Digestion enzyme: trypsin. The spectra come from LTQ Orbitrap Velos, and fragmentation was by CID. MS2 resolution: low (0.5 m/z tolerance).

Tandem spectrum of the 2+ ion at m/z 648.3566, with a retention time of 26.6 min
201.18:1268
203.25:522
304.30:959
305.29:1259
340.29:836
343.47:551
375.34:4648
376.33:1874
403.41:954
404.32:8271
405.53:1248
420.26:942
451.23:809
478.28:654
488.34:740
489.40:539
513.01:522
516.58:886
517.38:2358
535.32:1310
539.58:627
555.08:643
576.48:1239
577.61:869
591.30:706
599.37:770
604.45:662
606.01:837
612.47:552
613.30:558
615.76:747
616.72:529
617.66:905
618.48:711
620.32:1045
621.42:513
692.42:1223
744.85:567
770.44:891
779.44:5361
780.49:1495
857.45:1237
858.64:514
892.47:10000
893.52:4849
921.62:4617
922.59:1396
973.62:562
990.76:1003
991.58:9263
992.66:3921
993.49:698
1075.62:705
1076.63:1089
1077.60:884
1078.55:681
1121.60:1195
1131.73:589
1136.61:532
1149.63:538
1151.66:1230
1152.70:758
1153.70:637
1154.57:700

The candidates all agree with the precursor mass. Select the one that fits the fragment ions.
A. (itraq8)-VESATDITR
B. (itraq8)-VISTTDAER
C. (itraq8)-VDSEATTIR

The answer is B, (itraq8)-VISTTDAER. Matched b and y ion counts: 4 for A, 12 for B and 4 for C.

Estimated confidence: 99%
Identified fragments:
ion	m/z
y(8)	892.47
b(1)	404.32
y(7)	779.44
y(8) M+1	893.52
y(3)	375.34
b(6)	921.62
b(2)	517.38
y(7) M+1	780.49
b(6) M+1	922.59
a(3)	576.48
y(6)	692.42
b(8)	1121.60
y(2)	304.30
y(5)	591.30
b(3)	604.45